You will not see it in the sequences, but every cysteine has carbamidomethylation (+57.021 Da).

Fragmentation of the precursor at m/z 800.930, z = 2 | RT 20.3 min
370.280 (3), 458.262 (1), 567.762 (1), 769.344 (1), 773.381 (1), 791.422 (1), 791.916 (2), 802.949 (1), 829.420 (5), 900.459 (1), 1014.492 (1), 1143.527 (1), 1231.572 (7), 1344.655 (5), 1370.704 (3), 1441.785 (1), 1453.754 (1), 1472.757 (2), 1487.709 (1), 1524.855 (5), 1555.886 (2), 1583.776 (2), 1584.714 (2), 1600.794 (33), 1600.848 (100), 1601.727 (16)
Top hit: KKLPHLDSYNETR
Posterior probability: 0.90
PTMs: none
Formula: C70H113N21O22
Theoretical neutral mass: 1599.8369 Da
Order taken from the database: H5-D7, S8-R13
Fragment ions:
m/z 769.344: y6
m/z 567.762: y9(2+) +HLD
m/z 1231.572: y10 +P
m/z 1344.655: y11 +L
m/z 1472.757: y12 +K
m/z 370.280: b3 +KKL
m/z 791.916: prec-18(2+)
m/z 1600.848: prec

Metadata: The analysed material came from Chryseobacterium nematophagum. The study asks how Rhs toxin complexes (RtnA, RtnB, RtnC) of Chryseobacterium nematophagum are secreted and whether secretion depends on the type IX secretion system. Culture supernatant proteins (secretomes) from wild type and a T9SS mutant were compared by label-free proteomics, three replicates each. Experimental condition: material: culture supernatant (secreted proteins); time: overnight culture; extract: TCA precipitation. The digest was prepared with trypsin. The instrument used was timsTOF HT.